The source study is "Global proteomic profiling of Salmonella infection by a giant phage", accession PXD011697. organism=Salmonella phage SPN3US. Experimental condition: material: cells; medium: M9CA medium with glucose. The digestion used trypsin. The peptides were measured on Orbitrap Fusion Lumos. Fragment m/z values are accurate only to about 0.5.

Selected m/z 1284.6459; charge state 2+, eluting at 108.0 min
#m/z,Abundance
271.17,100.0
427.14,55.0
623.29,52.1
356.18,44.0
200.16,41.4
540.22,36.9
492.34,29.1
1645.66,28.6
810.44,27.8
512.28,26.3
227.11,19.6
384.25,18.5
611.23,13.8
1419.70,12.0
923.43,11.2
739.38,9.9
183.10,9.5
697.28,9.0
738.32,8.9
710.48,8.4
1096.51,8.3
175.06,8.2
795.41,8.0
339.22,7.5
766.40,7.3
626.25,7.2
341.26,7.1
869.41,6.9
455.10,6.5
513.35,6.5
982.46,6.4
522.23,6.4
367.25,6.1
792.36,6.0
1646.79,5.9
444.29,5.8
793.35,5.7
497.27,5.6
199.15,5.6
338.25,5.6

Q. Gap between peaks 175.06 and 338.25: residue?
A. Spacing 163.19 -> tyrosine (Y), residue mass 163.06.

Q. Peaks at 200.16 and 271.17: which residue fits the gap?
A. The interval measures 71.01 and matches alanine (A), residue mass 71.04.

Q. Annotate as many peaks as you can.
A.
y1 +R: 175.06
y2 +Y: 338.25
y4 +PG: 492.34
y5 +M: 623.29
y6 +D: 738.32
y7 +M: 869.41
y8 +L: 982.46
y9 +N: 1096.51
y12 +PLL: 1419.70
y12(2+): 710.48
y14 +PE: 1645.66
b2 +AQ: 200.16
b3 +A: 271.17
b4 +L: 384.25
b7 +PEE: 739.38
b8 +A: 810.44
b9 +L: 923.43
b2-NH3: 183.10
b4-NH3: 367.25
b8-H2O: 792.36
a4: 356.18
y14 iso1: 1646.79

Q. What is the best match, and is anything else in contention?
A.
#1 AQALPEEALPEPLLNLMDMPGYR, 0.99